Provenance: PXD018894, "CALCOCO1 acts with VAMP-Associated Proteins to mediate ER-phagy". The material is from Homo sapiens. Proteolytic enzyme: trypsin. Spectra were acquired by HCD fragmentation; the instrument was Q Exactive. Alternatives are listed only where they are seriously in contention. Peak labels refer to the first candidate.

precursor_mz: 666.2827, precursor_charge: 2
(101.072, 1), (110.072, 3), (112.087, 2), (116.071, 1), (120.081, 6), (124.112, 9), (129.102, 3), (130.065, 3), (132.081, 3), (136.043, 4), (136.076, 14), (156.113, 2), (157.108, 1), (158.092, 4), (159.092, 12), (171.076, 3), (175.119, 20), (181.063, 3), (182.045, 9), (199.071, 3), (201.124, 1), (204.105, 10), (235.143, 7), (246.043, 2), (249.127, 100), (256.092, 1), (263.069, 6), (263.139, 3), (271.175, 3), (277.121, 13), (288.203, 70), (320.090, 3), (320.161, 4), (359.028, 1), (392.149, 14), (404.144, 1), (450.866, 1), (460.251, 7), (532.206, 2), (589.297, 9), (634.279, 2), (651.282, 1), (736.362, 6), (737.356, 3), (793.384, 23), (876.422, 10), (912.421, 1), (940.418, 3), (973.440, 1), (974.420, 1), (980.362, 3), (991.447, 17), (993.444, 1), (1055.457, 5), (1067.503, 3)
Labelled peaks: 175.119 = y1 +R, 288.203 = y2 +I, 460.251 = y4 +GD, 589.297 = y5 +E, 736.362 = y6 +F, 793.384 = y7 +G, 940.418 = y8 +M[Oxidation], 277.121 = b2 +M[Dioxidation]I, 392.149 = b3 +D, 157.108 = y1-H2O, 158.092 = y1-NH3, 271.175 = y2-NH3, 876.422 = y8-CH4SO, 991.447 = y9-CH4SO, 532.206 = b5-CH4SO, 980.362 = b9-CH4SO, 136.043 = a1, 249.127 = a2, 263.069 = int DM[Oxidation], 320.090 = int DM[Oxidation]G, 112.087 = imm(R-NH3), 120.081 = imm(F)
Putative IDs:
1. M[Dioxidation]IDM[Oxidation]GFEGDIR - good
Modifications: dioxidation on M1 and oxidation on M4
Explained intensity: 73%
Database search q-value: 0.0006
Source protein: Probable ATP-dependent RNA helicase DDX41 (DDX41, Q9UJV9)
Species: Homo sapiens